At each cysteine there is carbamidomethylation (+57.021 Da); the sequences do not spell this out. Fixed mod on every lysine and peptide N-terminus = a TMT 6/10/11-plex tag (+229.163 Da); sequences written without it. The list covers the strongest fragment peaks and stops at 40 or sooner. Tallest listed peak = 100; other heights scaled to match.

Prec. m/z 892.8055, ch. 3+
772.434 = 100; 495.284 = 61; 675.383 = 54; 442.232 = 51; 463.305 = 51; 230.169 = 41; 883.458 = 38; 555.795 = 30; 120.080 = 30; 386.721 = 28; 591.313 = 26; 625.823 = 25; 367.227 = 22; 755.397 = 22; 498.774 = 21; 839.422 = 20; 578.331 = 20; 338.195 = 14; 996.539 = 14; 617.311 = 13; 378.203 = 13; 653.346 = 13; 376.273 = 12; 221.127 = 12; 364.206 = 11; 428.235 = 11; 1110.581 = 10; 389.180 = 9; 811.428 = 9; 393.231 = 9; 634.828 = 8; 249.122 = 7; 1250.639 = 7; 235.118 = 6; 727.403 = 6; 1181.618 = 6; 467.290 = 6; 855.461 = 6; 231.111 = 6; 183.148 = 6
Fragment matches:
  120.08 immonium F
  221.13 internal FT-CO
  230.17 cleaved tag
  231.11 internal FT-H2O
  249.12 internal FT
  338.20 y4²⁺
  367.23 b1
  376.27 y1
  378.20 b4²⁺
  386.72 y5²⁺
  389.18 internal QPY
  442.23 b5²⁺
  463.31 y2
  467.29 a2
  495.28 b2
  498.77 b6²⁺
  555.80 b7²⁺
  578.33 y3
  591.31 b8²⁺
  625.82 b9-H2O²⁺
  634.83 b9²⁺
  675.38 y4
  727.40 a4
  755.40 b4
  772.43 y5
  855.46 a5
  883.46 b5
  996.54 b6
  1110.58 b7
  1181.62 b8
  1250.64 b9-H2O
Sequence: HQPYQLNASLFTFQPPDSK (0.99)
Modifications: only the fixed ones | Elemental formula: C118[13C]8H188N28[15N]2O34 | Calculated mass: 2675.4113 Da | Precursor mass error: -6.2 ppm | Bonds covered: 13 of 18 | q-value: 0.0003 | Order not shown by the fragments: P3-Y4, L10-Q14

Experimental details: They suggest casein labelled with tandem mass tags (TMT) and measured in four runs, possibly as a method or standard test. The enzyme used for digestion was trypsin. MS2 fragmentation method: HCD.